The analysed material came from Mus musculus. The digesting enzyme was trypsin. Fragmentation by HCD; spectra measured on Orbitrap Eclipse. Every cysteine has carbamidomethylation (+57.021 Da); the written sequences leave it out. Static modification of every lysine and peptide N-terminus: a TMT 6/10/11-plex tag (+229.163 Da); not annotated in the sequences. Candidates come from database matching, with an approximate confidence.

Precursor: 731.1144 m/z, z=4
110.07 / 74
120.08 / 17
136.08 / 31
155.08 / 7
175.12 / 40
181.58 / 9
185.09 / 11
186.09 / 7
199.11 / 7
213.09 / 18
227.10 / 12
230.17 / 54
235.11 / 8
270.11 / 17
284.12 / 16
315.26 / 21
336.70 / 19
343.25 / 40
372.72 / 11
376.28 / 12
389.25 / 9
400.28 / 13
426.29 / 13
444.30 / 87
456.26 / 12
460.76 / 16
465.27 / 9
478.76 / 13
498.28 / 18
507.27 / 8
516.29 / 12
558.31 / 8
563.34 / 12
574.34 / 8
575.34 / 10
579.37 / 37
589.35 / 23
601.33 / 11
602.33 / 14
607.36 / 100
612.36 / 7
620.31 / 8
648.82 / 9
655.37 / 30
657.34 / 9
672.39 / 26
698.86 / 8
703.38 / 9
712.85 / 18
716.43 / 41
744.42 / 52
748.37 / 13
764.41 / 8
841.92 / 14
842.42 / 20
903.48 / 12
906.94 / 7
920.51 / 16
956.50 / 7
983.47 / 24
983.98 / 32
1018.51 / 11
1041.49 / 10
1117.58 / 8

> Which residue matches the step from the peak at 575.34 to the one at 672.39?
Observed 97.05, residue mass 97.05, matched to proline (P).

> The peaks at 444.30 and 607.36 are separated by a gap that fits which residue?
It works out to 163.06, which fits tyrosine (Y) (residue mass 163.06).

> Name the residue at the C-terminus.
Arginine, symbol R.

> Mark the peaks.
175.12 y1, 575.34 y4, 672.39 y5, 336.70 y5++, 920.51 y7, 460.76 y7++, 841.92 y14++, 983.47 y17++, 343.25 b1, 444.30 b2, 607.36 b3, 744.42 b4, 372.72 b4++, 956.50 b6, 478.76 b6++, 507.27 b7++, 620.31 b9++, 648.82 b10++, 712.85 b11++, 748.37 b12++, 558.31 y4-NH3, 655.37 y5-NH3, 903.48 y7-NH3, 1018.51 y8-NH3, 1117.58 y9-NH3, 426.29 b2-H2O, 589.35 b3-H2O, 315.26 a1, 579.37 a3, 716.43 a4, 155.08 internal GP, 185.09 internal PD-CO, 186.09 internal GQ, 199.11 internal TP, 213.09 internal PD, 227.10 internal PE, 235.11 internal AY, 270.11 internal PDG, 284.12 internal GPE, 498.28 internal PPFR, 110.07 imm. H, 120.08 imm. F, 136.08 imm. Y, 230.17 whole tag, 842.42 y14++ iso1, 983.98 y17++ iso1

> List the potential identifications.
ITYHPDGPEGQAYEVDFTPPFRR (high)

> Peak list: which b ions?
b1, b2, b3, b4, b6, b7, b9, b10, b11 and b12.

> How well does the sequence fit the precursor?
We calculate m/z 731.1160, so the error is -2.1 ppm.

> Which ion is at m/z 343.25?
m/z 343.25: b1, the first residue (I), charge 1+.